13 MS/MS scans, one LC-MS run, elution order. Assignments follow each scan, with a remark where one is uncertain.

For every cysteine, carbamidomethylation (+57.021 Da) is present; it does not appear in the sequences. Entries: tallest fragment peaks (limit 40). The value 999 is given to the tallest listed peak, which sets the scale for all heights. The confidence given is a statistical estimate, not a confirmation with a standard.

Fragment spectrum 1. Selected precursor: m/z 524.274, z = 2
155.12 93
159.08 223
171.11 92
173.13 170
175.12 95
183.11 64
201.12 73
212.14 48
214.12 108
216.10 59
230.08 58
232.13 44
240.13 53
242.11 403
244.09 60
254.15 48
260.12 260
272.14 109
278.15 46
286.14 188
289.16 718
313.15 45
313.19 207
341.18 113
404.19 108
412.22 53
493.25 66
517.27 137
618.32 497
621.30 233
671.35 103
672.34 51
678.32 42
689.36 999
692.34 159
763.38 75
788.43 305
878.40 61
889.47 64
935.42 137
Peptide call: TGTVATIDNR [almost certain]
Modifications: none
Explained intensity: 71%
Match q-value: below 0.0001
Observed mass: 1046.533 Da
Explained peaks: y1 175.12; y2 289.16; y3 404.19; y4 517.27; y5 618.32; y6 689.36; y7 788.43; y8 889.47; b2 159.08; b3 260.12; y2-17 272.14; y6-18 671.35; b3-18 242.11; b4-18 341.18; b5-18 412.22; a3 232.13; internal-TV-28 173.13; internal-TV-18 183.11; internal-TV 201.12; internal-DN 230.08
Probable co-eluting peptide: LGDAAGAGSAMK [z=2] - b2 171.11; y2 278.15; b3 286.14; y5 493.25; y7 621.30; y8 692.34; y9 763.38; y10 878.40; y11 935.42

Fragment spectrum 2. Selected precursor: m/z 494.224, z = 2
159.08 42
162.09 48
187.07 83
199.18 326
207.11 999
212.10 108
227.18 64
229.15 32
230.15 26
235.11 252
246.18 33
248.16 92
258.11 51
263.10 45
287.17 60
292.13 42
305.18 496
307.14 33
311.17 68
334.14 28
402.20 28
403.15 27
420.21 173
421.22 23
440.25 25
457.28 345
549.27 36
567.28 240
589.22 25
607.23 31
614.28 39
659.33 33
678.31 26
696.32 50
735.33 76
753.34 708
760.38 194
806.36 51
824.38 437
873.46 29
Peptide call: YAGEFDGTK [almost certain]
Modifications: none
Explained intensity: 73%
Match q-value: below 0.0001
Observed mass: 986.433 Da
Explained peaks: y2 248.16; y3 305.18; y4 420.21; y5 567.28; y6 696.32; y7 753.34; y8 824.38; b2 235.11; b3 292.13; y2-18 230.15; y3-18 287.17; y4-18 402.20; y5-18 549.27; y6-18 678.31; y7-18 735.33; y8-18 806.36; a2 207.11; internal-GT 159.08; internal-GE 187.07; internal-AGE 258.11; internal-FD 263.10; internal-GEF 334.14
Probable co-eluting peptide: IITSDPNVK [z=2] - b2 227.18; y2 246.18; y4 457.28; y6 659.33; y7 760.38; y8 873.46

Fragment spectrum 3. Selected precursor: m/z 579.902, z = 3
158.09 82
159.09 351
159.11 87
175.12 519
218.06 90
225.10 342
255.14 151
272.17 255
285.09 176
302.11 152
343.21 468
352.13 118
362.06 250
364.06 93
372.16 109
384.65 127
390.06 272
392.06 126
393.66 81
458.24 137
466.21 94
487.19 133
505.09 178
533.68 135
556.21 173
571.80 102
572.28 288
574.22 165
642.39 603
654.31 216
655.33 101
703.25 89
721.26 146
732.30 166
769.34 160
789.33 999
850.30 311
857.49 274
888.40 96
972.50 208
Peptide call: SHFDSM[Oxidation]EVGCNDAPR [almost certain]
Modifications: oxidation on M6
Explained intensity: 56%
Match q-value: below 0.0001
Observed mass: 1736.684 Da
Explained peaks: y1 175.12; y2 272.17; y3 343.21; y4 458.24; y5 572.28; y6 732.30; y7 789.33; y8 888.40; b2 225.10; b3 372.16; b4 487.19; b5 574.22; b6 721.26; b7 850.30; y1-17 158.09; y2-17 255.14; b5-18 556.21; b6-18 703.25; b6-18(2+) 352.13; internal-GC 218.06

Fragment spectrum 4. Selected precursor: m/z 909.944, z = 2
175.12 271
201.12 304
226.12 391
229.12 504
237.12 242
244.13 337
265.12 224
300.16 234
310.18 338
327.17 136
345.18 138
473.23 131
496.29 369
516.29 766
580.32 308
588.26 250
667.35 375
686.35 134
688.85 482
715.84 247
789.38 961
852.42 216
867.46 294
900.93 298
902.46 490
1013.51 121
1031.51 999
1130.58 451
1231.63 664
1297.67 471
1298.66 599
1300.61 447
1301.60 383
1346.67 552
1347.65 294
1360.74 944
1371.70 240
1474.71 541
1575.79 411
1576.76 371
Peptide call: DKTGADTVEIGTDAGGVGR [almost certain]
Modifications: none
Explained intensity: 52%
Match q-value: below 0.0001
Observed mass: 1817.873 Da
Explained peaks: y1 175.12; y6 516.29; y9 789.38; y10 902.46; y11 1031.51; y12 1130.58; y13 1231.63; y16 1474.71; y18(2+) 852.42; b2 244.13; b3 345.18; b5 473.23; b6 588.26; y11-18 1013.51; b2-18 226.12; b3-18 327.17; p-18(2+) 900.93; internal-TV 201.12; internal-VE 229.12; internal-EIG 300.16

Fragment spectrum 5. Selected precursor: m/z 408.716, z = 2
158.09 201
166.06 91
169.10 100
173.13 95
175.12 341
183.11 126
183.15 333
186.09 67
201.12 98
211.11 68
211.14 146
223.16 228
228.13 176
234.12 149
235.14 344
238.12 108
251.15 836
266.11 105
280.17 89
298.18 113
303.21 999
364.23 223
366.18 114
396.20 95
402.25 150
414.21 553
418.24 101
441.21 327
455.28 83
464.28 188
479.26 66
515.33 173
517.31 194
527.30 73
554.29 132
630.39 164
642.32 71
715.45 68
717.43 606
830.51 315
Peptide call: VYLHLDG [highly likely]
Modifications: none
Explained intensity: 9%
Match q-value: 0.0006
Observed mass: 815.417 Da
Explained peaks: y4 441.21; y5 554.29; a2 235.14
Probable co-eluting peptide: INAPLSIVDKR [z=3] - y1 175.12; b2 228.13; y2 303.21; y3 418.24; y4 517.31; y5 630.39; y7 830.51

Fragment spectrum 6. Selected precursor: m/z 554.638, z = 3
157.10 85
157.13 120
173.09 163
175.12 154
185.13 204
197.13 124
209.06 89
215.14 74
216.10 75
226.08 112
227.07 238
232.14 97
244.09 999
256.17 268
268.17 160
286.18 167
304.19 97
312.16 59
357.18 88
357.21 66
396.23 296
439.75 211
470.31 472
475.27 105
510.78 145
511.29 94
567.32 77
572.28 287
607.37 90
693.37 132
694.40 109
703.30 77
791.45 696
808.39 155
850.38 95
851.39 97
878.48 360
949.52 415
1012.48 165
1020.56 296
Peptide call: DQLTALAASPSHPVVR [almost certain]
Modifications: none
Explained intensity: 82%
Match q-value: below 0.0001
Observed mass: 1660.892 Da
Explained peaks: y1 175.12; y4 470.31; y5 607.37; y5(2+) 304.19; y6 694.40; y7 791.45; y7(2+) 396.23; y8 878.48; y8(2+) 439.75; y9 949.52; y9(2+) 475.27; y10 1020.56; y10(2+) 510.78; y11(2+) 567.32; b2 244.09; b3 357.18; b2-18 226.08; b2-17 227.07; a2 216.10; internal-AL-28 157.13; internal-TA 173.09; internal-AL 185.13; internal-PV 197.13; internal-LT 215.14; internal-ALA 256.17; internal-LTA-18 268.17; internal-LTA 286.18; internal-TALA 357.21

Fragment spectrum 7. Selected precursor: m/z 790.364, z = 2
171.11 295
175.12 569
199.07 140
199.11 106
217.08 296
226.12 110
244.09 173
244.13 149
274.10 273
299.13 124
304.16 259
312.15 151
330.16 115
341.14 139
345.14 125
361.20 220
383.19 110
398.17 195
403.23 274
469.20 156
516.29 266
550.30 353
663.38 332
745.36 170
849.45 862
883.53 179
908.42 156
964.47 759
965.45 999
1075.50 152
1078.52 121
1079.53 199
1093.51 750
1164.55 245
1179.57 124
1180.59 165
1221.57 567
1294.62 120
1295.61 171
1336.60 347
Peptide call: AATDGAEDGELFVER [almost certain]
Modifications: none
Explained intensity: 66%
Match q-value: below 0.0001
Observed mass: 1578.713 Da
Explained peaks: y1 175.12; y2 304.16; y3 403.23; y4 550.30; y5 663.38; y7 849.45; y8 964.47; y9 1093.51; y10 1164.55; y11 1221.57; y12 1336.60; b3 244.13; y9-18 1075.50; b3-18 226.12; b4-18 341.14; b5-18 398.17; b6-18 469.20; internal-TD-18 199.07; internal-TD 217.08; internal-DGA 244.09; internal-TDG 274.10; internal-ATDG 345.14
Probable co-eluting peptide: VALDTIGYNDAGNVR [z=2] - b2 171.11; y5 516.29; y7 745.36; y8 908.42; y10 1078.52; y11 1179.57

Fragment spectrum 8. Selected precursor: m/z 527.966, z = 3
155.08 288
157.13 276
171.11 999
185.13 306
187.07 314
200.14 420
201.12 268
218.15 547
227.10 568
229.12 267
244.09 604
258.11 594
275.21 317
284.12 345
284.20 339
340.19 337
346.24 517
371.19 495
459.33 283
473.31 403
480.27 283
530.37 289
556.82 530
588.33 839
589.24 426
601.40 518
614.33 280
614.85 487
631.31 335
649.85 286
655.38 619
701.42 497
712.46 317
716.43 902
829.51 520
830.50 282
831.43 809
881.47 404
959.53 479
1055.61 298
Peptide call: unknown
Observed mass: 1580.876 Da

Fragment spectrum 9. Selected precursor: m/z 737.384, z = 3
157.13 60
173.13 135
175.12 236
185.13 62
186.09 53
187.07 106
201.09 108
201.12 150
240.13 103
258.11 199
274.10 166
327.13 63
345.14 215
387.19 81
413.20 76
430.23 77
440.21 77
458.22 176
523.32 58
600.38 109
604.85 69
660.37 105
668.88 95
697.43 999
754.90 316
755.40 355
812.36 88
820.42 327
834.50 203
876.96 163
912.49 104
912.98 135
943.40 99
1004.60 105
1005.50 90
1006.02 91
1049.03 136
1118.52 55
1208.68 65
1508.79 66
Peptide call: ISGEALMGDQGFGLHPPTVKR [almost certain]
Modifications: none
Explained intensity: 91%
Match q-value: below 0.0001
Observed mass: 2209.130 Da
Explained peaks: y1 175.12; y5 600.38; y6 697.43; y7 834.50; y9 1004.60; y11 1208.68; y11(2+) 604.85; y12(2+) 668.88; y14 1508.79; y14(2+) 754.90; y15(2+) 820.42; y16(2+) 876.96; y17(2+) 912.49; y20(2+) 1049.03; b2 201.12; b4 387.19; b5 458.22; y12-17(2+) 660.37; b3-18 240.13; b5-18 440.21; a2 173.13; a5 430.23; internal-AL-28 157.13; internal-AL 185.13; internal-QG 186.09; internal-GE 187.07; internal-EA 201.09; internal-GEA 258.11; internal-SGE 274.10; internal-SGEA 345.14; internal-PPTVK 523.32; y14(2+) 13C 755.40; y17(2+) 13C 912.98

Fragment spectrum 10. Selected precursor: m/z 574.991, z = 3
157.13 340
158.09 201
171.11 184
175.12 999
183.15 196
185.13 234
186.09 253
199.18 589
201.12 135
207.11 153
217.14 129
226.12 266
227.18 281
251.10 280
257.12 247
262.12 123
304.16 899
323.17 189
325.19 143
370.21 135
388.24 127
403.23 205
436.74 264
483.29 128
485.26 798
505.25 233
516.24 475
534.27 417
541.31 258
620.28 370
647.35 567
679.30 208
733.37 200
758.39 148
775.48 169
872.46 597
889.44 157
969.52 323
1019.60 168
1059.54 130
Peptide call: LIANALGTPPQIMLDR [almost certain]
Modifications: none
Explained intensity: 62%
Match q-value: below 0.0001
Observed mass: 1721.951 Da
Explained peaks: y1 175.12; y3 403.23; y4 534.27; y5 647.35; y7 872.46; y7(2+) 436.74; y8 969.52; y8(2+) 485.26; b2 227.18; b5 483.29; y1-17 158.09; y6-17 758.39; a2 199.18; internal-IA-28 157.13; internal-LG 171.11; internal-IA 185.13; internal-AN 186.09; internal-PQ 226.12; internal-ANA 257.12; internal-PPQ 323.17; internal-IANA 370.21

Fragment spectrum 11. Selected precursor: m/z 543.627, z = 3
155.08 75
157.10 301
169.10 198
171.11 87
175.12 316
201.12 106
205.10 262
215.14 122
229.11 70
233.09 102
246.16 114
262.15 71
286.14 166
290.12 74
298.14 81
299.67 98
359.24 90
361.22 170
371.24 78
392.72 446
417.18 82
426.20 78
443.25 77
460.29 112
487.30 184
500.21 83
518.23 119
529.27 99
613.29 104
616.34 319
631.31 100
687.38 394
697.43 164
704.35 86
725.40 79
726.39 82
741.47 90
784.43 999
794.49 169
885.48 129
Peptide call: TMGIDLLTPAEQIAR [almost certain]
Modifications: none
Explained intensity: 73%
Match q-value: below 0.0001
Observed mass: 1627.859 Da
Explained peaks: y1 175.12; y2 246.16; y3 359.24; y4 487.30; y5 616.34; y6 687.38; y7 784.43; y7(2+) 392.72; y8 885.48; y8(2+) 443.25; b2 233.09; b3 290.12; b5 518.23; b6 631.31; y5-18(2+) 299.67; b5-18 500.21; b7-18 726.39; a2 205.10; internal-PA 169.10; internal-GI 171.11; internal-LT 215.14; internal-GID 286.14; internal-PAE 298.14; internal-MGID 417.18; internal-PAEQ 426.20

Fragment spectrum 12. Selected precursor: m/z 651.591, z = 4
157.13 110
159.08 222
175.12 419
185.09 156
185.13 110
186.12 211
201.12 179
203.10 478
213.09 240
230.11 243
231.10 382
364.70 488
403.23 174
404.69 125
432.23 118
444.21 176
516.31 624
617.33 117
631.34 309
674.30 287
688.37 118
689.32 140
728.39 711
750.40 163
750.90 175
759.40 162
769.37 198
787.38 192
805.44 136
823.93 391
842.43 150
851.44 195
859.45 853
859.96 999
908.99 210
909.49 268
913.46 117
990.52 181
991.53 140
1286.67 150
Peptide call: TETGAVDLVAFGRPYIANPDLVER [almost certain]
Modifications: none
Explained intensity: 81%
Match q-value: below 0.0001
Observed mass: 2602.335 Da
Explained peaks: y1 175.12; y3 403.23; y4 516.31; y5 631.34; y6 728.39; y6(2+) 364.70; y7 842.43; y8 913.46; y11 1286.67; y13(2+) 750.40; y14(2+) 823.93; y15(2+) 859.45; y16(2+) 908.99; b2 231.10; b7 674.30; b8 787.38; b2-18 213.09; b8-18 769.37; a2 203.10; internal-IA-28 157.13; internal-TG 159.08; internal-IA 185.13; internal-TGA 230.11; internal-AFGR 432.23; y13(2+) 13C 750.90; y15(2+) 13C 859.96; y16(2+) 13C 909.49

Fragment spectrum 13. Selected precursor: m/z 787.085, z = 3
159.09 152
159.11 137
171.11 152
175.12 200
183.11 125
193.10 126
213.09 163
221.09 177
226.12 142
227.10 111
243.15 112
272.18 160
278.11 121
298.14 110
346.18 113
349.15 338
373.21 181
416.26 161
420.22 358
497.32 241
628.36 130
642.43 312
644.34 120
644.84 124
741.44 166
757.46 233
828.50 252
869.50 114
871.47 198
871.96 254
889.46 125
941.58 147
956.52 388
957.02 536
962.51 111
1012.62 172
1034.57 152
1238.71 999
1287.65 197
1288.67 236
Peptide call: AGYGVGICTNKPEALADLLLQR [almost certain]
Modifications: only the fixed ones
Explained intensity: 63%
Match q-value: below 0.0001
Observed mass: 2358.233 Da
Explained peaks: y1 175.12; y3 416.26; y5 642.43; y6 757.46; y7 828.50; y8 941.58; y9 1012.62; y11 1238.71; y15(2+) 871.47; y17(2+) 956.52; y19(2+) 1034.57; b4 349.15; internal-GI 171.11; internal-GY-28 193.10; internal-GY 221.09; internal-PE 227.10; internal-NK 243.15; internal-GYG 278.11; internal-PEA 298.14; y15(2+) 13C 871.96; y17(2+) 13C 957.02

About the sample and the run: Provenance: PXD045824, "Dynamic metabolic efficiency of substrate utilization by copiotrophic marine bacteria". The study covers Alteromonas macleodii and Ruegeria pomeroyi DSS-3. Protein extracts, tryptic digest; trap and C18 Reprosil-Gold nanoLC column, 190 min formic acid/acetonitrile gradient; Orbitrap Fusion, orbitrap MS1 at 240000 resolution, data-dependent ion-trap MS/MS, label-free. Recorded for this sample: strain: DSS-3; material: cells; medium: acetate. Proteolysis: trypsin. Source instrument: Orbitrap Fusion.